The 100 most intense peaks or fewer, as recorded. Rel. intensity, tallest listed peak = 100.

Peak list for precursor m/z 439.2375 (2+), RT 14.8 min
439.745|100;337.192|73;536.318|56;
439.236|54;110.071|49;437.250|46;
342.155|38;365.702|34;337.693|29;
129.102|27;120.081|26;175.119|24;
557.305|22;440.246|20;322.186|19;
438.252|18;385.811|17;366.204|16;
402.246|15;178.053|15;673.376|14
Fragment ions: y(1) 175.119, y(3) 437.250, y(4) 536.318, y(5) 673.376, y(5)²⁺ 337.192, y(6)²⁺ 365.702, b(3) 342.155, parent²⁺ 439.236, imm H 110.071, imm F 120.081, y(5)²⁺ isotope 337.693, y(6)²⁺ isotope 366.204, y(3) isotope 438.252
Best hit: FGHVYVR (0.98)
Modifications: none; Theoretical neutral mass: 876.4606 Da; Matched intensity: 67%; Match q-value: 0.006; Measured neutral mass: 876.460 Da; Order not fixed by the main ion series: Y5-V6

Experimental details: Metaproteomic analysis of biological traces recovered from historical garments to identify proteins from humans, microbes and other organisms. Thirteen textile samples were analysed. Proteins briefly run into SDS-PAGE, excised as a single band, trypsin-digested; peptides analysed by LC-MS/MS on an Orbitrap Astral. Recorded for this sample: material: biological traces on historical clothing; extract: SDS-PAGE single band, trypsin digest. Proteolytic enzyme: trypsin. What were the spectra measured on? Orbitrap Astral.